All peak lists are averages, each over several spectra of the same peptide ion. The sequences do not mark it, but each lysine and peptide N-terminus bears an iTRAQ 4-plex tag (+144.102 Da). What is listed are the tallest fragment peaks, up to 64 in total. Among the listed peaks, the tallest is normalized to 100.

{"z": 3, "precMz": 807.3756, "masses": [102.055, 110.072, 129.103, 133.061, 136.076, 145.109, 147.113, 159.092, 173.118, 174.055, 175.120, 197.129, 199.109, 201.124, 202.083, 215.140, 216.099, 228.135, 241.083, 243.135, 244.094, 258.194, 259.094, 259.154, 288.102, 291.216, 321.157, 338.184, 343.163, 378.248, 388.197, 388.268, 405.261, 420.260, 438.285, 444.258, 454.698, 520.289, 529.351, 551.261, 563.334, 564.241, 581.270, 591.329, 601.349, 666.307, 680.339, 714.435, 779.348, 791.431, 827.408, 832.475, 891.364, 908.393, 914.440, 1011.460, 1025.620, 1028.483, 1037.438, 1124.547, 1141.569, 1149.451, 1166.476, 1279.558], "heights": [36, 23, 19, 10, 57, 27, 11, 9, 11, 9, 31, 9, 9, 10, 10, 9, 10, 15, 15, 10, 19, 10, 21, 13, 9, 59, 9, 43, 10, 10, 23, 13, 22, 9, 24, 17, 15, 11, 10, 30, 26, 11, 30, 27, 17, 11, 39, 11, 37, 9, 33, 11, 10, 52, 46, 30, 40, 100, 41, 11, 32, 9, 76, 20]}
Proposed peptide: NEYNNEEELINSFVNEYR
Assignment confidence: 99%
Formula: C102[13C]3H154N27[15N]O38; Theoretical neutral mass: 2419.1050 Da; Share of listed intensity explained: 67%; Backbone bonds with an ion: 15 of 17; Order taken from the database: N15-E16
Peak labels: y1 +R (175.120) | y2 +Y (338.184) | y4 +NE (581.270) | y5 +V (680.339) | y6 +F (827.408) | y7 +S (914.440) | y8 +N (1028.483) | y9 +I (1141.569) | b1 +N (259.154) | b2 +E (388.197) | b3 +Y (551.261) | b5 +NN (779.348) | b6 +E (908.393) | b7 +E (1037.438) | b8 +E (1166.476) | b9 +L (1279.558) | y2-NH3 (321.157) | y4-NH3 (564.241) | y8-NH3 (1011.460) | y9-NH3 (1124.547) | b6-NH3 (891.364) | b8-NH3 (1149.451) | internal-NS (202.083) | internal-EL-CO (215.140) | internal-NE-CO (216.099) | internal-IN (228.135) | internal-EE-H2O (241.083) | internal-EL (243.135) | internal-NE (244.094) | internal-EE (259.094) | internal-VNE (343.163) | E immonium (102.055) | Y immonium (136.076) | whole tag (145.109)

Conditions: Source species: Plasmodium falciparum. The spectra were recorded with HCD fragmentation.